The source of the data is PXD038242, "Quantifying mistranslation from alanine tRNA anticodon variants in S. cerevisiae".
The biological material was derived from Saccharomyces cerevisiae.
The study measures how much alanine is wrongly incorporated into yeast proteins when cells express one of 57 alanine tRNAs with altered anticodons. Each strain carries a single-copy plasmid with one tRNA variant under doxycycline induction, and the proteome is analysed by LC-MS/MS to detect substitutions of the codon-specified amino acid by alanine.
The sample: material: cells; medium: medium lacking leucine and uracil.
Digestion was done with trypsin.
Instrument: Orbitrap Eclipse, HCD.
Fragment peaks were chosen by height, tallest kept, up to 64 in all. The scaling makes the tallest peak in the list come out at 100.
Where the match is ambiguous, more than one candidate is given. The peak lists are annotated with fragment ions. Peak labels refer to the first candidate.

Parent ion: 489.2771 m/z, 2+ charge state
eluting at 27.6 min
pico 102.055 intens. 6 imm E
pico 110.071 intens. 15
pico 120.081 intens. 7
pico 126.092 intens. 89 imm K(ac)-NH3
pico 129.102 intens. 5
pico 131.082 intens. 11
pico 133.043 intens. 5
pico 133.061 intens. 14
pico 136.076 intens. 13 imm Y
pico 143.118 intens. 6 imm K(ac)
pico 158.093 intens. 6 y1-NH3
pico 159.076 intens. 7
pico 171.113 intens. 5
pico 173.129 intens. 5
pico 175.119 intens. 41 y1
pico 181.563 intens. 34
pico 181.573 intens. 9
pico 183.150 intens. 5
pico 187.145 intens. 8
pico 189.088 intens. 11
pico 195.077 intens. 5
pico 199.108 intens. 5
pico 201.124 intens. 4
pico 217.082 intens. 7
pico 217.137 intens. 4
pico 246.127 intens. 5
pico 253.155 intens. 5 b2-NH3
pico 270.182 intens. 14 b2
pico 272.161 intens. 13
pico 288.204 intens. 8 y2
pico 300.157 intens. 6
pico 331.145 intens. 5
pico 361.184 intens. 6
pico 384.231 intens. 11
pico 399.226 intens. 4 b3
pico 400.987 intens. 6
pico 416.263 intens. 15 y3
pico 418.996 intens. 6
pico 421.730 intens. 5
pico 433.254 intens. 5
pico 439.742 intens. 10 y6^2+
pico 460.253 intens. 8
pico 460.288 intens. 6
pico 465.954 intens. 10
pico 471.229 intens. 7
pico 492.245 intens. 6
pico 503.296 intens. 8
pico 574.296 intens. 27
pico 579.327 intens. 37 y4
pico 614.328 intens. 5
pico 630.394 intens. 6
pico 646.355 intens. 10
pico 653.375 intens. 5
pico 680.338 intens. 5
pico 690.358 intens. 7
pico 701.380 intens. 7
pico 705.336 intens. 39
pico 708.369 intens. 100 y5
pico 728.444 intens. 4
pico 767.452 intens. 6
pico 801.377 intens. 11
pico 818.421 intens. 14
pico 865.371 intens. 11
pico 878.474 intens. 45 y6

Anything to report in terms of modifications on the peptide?
Yes: acetylation on K2.

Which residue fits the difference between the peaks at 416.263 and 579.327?
Difference 163.064, in line with tyrosine (Y) (residue mass 163.063).

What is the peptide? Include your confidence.
  VK(ac)EYQLR (99%)